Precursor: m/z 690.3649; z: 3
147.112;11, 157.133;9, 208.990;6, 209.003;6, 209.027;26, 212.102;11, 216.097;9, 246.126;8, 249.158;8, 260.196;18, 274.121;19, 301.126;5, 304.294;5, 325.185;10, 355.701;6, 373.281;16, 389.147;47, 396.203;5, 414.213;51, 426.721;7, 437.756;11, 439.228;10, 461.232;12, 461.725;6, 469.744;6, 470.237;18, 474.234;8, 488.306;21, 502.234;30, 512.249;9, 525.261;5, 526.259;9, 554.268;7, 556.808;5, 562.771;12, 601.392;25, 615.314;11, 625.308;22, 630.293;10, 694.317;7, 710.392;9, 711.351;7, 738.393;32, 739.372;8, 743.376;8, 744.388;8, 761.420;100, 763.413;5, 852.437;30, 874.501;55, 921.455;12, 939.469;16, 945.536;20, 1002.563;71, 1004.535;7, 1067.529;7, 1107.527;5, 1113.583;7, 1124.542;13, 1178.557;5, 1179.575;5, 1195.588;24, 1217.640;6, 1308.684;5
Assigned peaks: 147.112 (y1 +K); 260.196 (y2 +L); 373.281 (y3 +I); 488.306 (y4 +D); 601.392 (y5 +L); 761.420 (y6 +C[+57.0215]); 874.501 (y7 +I); 437.756 (y7²⁺); 945.536 (y8 +A); 1002.563 (y9 +G); 1217.640 (y11 +SQ); 414.213 (b3 +IYH); 625.308 (b5 +PN); 738.393 (b6 +I); 852.437 (b7 +N); 426.721 (b7²⁺); 939.469 (b8 +S); 470.237 (b8²⁺); 1067.529 (b9 +Q); 1124.542 (b10 +G); 562.771 (b10²⁺); 1195.588 (b11 +A); 744.388 (y6-NH3); 1113.583 (y10-NH3); 556.808 (y10-H2O²⁺); 396.203 (b3-H2O); 921.455 (b8-H2O); 461.232 (b8-H2O²⁺); 461.725 (b8-NH3²⁺); 525.261 (b9-H2O²⁺); 1107.527 (b10-NH3); 554.268 (b10-NH3²⁺); 1178.557 (b11-NH3); 249.158 (a2); 212.102 (int. PN); 216.097 (int. SQ); 246.126 (int. IC[+57.0215]-CO); 274.121 (int. IC[+57.0215]); 325.185 (int. PNI); 389.147 (int. C[+57.0215]LD); 439.228 (int. PNIN); 502.234 (int. IC[+57.0215]LD); 526.259 (int. PNINS)
Peptide candidates:
  IYHPNINSQGAIC[+57.0215]LDILK (99%)
Calculated monoisotopic mass: 2068.0775 Da; Error: -2.3 ppm; Species: Toxoplasma gondii; Measured neutral mass: 2068.073 Da

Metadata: Sampled organism(s): Toxoplasma gondii GT1. The study characterises Daughter Cell Scaffold proteins (DCS1, DCS2, PP2A-B2/DCS3) needed for cytokinetic abscission in Toxoplasma gondii tachyzoites. HA-tagged auxin-degradable strains and the parental Tir1 strain were used in anti-HA co-immunoprecipitations, with input and bound fractions analysed by mass spectrometry to find interacting partners. Experimental condition: material: tachyzoites. enzyme=trypsin. These spectra were measured on Q Exactive.